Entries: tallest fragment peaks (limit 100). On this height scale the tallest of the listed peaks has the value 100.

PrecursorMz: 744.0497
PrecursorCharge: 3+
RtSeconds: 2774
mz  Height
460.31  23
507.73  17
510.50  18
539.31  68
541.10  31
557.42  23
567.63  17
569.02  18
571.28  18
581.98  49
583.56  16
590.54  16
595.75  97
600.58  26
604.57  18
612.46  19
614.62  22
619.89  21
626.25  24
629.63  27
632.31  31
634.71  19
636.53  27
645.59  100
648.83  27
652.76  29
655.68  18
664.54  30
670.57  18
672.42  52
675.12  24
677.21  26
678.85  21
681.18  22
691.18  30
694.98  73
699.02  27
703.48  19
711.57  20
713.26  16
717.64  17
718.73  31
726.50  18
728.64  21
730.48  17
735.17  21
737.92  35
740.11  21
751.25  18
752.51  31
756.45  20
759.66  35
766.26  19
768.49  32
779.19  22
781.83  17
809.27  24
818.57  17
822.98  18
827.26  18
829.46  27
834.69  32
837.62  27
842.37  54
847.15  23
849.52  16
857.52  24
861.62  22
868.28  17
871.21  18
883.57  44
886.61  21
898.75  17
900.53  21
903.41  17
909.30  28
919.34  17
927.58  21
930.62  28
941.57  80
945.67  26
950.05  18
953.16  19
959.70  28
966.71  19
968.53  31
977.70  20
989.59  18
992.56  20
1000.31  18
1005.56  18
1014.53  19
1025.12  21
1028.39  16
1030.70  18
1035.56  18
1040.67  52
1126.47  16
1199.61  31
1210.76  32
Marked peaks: y4 at 460.31 | b11++ at 539.31 | b12++ at 595.75 | b13++ at 645.59 | y6 at 672.42 | b14++ at 694.98 | y8 at 842.37 | b9 at 883.57 | y9 at 941.57 | y10 at 1040.67 | y12 at 1210.76
Call: AGFHQAAAEHGLVVVAPDTSPR
ID confidence: 0.99
Modified residues: none
Chemical formula: C98H152N30O30
Calculated monoisotopic mass: 2229.1291 Da
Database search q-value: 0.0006
Protein: S-formylglutathione hydrolase (ESD, A0A6J0TC16)
Residues: 65-86
Taxon: Pogona vitticeps
Observed mass: 2229.127 Da

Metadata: This sample is of Pogona vitticeps origin. The protease here was trypsin. MS instrument: Orbitrap Fusion Lumos. Fragment m/z values are accurate only to about 0.5.